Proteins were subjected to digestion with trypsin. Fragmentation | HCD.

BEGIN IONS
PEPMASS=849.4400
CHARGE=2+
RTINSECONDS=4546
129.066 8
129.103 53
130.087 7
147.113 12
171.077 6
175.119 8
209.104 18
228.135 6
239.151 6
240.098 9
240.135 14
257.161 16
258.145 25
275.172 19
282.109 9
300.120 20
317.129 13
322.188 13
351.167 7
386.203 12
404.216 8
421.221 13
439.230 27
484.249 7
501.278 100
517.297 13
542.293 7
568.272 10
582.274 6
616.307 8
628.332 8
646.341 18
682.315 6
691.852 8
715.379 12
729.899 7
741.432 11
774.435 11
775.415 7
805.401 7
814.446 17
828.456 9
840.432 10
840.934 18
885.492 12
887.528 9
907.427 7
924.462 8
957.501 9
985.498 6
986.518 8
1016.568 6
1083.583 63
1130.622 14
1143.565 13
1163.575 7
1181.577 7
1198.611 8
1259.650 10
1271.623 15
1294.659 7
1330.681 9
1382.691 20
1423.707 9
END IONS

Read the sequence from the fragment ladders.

Given a precursor m/z of 849.4400 and a charge of 2+, the neutral mass equals 1696.865 Da.

In the y series, reading runs from the C-terminus and begins at water plus a proton (19.018):
y1 147.113: +128.095 = K
y2 275.172: +128.059 = Q
y3 404.216: +129.044 = E
y4 517.297: +113.081 = L/I
y5 646.341: +129.044 = E
y6 774.435: +128.094 = K
y7 887.528: +113.093 = L/I
y8 1016.568: +129.040 = E
y10 1259.650: +243.082 = a mass that would fit D + Q, or E + N, or G + W
y11 1330.681: +71.031 = A
From the last y ion to the whole peptide (MH+): 367.19 = a stretch of undetermined residues

The b series goes from the N-terminus, and its starting value is a proton (1.007):
b? 240.098: +239.091 = a stretch of undetermined residues
b? 439.230: +199.132 = a mass that would fit A + K
b? 568.272: +129.042 = E
b? 682.315: +114.043 = N
b? 1181.577: +499.262 = a stretch of undetermined residues
b? 1294.659: +113.082 = L/I
b? 1423.707: +129.048 = E
MH+ minus water minus the last b ion: 256.16 = a mass that would fit K + Q

Given the precursor mass, the b ion at 240.098 and the y ion at 1330.681 break bonds that are 128.10 apart: K

The steps fix <239.091>KAENELKELEQK, where a mass stands for residues that they leave open. I and L are not distinguished.

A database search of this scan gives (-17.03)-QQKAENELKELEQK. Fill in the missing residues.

(-17.03)-QQ accounts for the 239.091 gap (calc. 239.091).
The peptide's calculated mass is 1696.863 Da.

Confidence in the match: high, 99%
Annotation: y1+ 147.113, y2+ 275.172, y3+ 404.216, y4+ 517.297, y5+ 646.341, y6+ 774.435, y7+ 887.528, y8+ 1016.568, y10+ 1259.650, y11+ 1330.681, y12++ 729.899, b2+ 240.098, b4+ 439.230, b5+ 568.272, b6+ 682.315, b10+ 1181.577, b11+ 1294.659, b12+ 1423.707, y1-H2O+ 129.103, y1-NH3+ 130.087, y2-H2O+ 257.161, y2-NH3+ 258.145, y3-H2O+ 386.203, y5-H2O+ 628.332, b3-NH3+ 351.167, b4-H2O+ 421.221, b8-NH3+ 907.427, b10-H2O+ 1163.575, parent-H2O++ 840.432, parent-NH3++ 840.934
Probably co-isolated: MGQPSDPTAVVDPQTR [z=2] - y1+ 175.119, b3+ 317.129, y4+ 501.278, y5+ 616.307, y7+ 814.446, y10+ 1083.583, y11+ 1198.611, y13+ 1382.691